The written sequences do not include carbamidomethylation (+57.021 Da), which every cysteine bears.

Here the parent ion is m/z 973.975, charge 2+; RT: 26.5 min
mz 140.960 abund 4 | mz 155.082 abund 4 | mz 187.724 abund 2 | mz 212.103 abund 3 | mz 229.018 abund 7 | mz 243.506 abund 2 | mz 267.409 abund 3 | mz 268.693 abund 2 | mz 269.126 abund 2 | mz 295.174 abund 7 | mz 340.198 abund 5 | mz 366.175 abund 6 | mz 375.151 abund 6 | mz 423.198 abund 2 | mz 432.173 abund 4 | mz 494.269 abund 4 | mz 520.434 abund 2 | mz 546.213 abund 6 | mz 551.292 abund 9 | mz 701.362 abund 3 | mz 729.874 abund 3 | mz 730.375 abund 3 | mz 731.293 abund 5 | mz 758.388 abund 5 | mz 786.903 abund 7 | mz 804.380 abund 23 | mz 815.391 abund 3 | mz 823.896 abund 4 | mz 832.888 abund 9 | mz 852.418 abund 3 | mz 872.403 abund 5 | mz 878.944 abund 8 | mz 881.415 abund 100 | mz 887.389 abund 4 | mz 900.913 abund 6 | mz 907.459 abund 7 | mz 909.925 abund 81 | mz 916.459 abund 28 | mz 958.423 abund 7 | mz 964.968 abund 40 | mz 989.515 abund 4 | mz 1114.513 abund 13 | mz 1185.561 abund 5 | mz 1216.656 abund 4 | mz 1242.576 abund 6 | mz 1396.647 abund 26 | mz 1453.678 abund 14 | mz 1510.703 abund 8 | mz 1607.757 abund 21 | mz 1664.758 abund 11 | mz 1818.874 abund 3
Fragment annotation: 375.151 is y4+ | 432.173 is y5+ +G | 546.213 is y7+ +GG | 731.293 is y10+ +GGA | 887.389 is y11+ +R | 958.423 is y12+ +A | 1114.513 is y14+ +GV | 1185.561 is y15+ +A | 1242.576 is y16+ +G | 1396.647 is y18+ +PG | 1453.678 is y19+ +G | 1510.703 is y20+ +G | 1607.757 is y21+ +P | 804.380 is y21++ | 1664.758 is y22+ +G | 832.888 is y22++ | 881.415 is y23++ +P | 1818.874 is y24+ +G | 909.925 is y24++ | 340.198 is b4+ | 494.269 is b6+ +PG | 551.292 is b7+ +G | 989.515 is b13+ | 1216.656 is b15+ +AR | 701.362 is b18++ +GGA | 729.874 is b19++ +G | 758.388 is b20++ +G | 786.903 is b21++ +G | 878.944 is b23++ +PS | 907.459 is b24++ +G | 823.896 is y22-H2O++ | 872.403 is y23-H2O++ | 900.913 is y24-H2O++ | 964.968 is precursor-H2O++ | 155.082 is internal GP | 212.103 is internal GPG | 269.126 is internal GPGG | 366.175 is internal PGPGG | 423.198 is internal PGGPGG | 730.375 is b19++ iso1
Leading candidate: KGPGPGGPGGAGVARGGAGGGPSGD, 99%
Modifications: none
Molecular formula: C79H127N29O29
Share of listed intensity explained: 89%
Bond coverage: 19 of 24
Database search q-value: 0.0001
Protein: Neurogranin (NRGN, Q92686)
Protein positions: 54-78

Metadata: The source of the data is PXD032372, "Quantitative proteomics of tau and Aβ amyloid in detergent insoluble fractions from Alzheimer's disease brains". The sample derives from Homo sapiens. Proteins were subjected to digestion with Lys-N. Run on Orbitrap Eclipse, fragmented with HCD.